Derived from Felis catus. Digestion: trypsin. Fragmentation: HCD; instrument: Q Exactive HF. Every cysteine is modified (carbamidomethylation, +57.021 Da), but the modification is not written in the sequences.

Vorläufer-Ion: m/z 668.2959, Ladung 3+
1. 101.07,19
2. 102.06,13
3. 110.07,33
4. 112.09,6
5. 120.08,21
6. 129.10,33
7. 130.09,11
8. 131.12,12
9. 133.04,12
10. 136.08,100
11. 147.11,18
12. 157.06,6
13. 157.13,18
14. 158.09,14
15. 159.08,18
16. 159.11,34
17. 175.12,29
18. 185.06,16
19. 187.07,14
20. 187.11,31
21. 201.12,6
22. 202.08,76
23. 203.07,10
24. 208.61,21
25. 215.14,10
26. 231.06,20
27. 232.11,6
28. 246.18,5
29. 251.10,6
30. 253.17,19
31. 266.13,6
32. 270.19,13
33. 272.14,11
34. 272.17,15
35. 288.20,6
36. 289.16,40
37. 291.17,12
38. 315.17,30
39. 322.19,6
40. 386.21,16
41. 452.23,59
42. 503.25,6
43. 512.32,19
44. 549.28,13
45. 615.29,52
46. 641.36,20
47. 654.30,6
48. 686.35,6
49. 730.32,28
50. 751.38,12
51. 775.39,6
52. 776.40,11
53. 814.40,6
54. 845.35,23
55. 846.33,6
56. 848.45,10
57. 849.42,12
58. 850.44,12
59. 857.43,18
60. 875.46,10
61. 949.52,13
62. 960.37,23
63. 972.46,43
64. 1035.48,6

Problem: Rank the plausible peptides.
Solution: IRLEETDDADDDYYGGR (99%)

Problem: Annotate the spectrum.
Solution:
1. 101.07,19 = ?
2. 102.06,13 = immonium E
3. 110.07,33 = ?
4. 112.09,6 = immonium R-NH3
5. 120.08,21 = ?
6. 129.10,33 = ?
7. 130.09,11 = ?
8. 131.12,12 = ?
9. 133.04,12 = ?
10. 136.08,100 = immonium Y
11. 147.11,18 = ?
12. 157.06,6 = ?
13. 157.13,18 = ?
14. 158.09,14 = y1-NH3
15. 159.08,18 = int. DA-CO
16. 159.11,34 = ?
17. 175.12,29 = y1
18. 185.06,16 = ?
19. 187.07,14 = int. DA
20. 187.11,31 = ?
21. 201.12,6 = ?
22. 202.08,76 = ?
23. 203.07,10 = int. DD-CO
24. 208.61,21 = ?
25. 215.14,10 = ?
26. 231.06,20 = int. DD
27. 232.11,6 = ?
28. 246.18,5 = ?
29. 251.10,6 = ?
30. 253.17,19 = b2-NH3
31. 266.13,6 = ?
32. 270.19,13 = b2
33. 272.14,11 = y3-NH3
34. 272.17,15 = ?
35. 288.20,6 = ?
36. 289.16,40 = y3
37. 291.17,12 = ?
38. 315.17,30 = ?
39. 322.19,6 = ?
40. 386.21,16 = ?
41. 452.23,59 = y4
42. 503.25,6 = ?
43. 512.32,19 = b4
44. 549.28,13 = ?
45. 615.29,52 = y5
46. 641.36,20 = b5
47. 654.30,6 = ?
48. 686.35,6 = ?
49. 730.32,28 = y6
50. 751.38,12 = ?
51. 775.39,6 = ?
52. 776.40,11 = ?
53. 814.40,6 = ?
54. 845.35,23 = y7
55. 846.33,6 = ?
56. 848.45,10 = ?
57. 849.42,12 = ?
58. 850.44,12 = ?
59. 857.43,18 = b7
60. 875.46,10 = ?
61. 949.52,13 = ?
62. 960.37,23 = y8
63. 972.46,43 = b8
64. 1035.48,6 = ?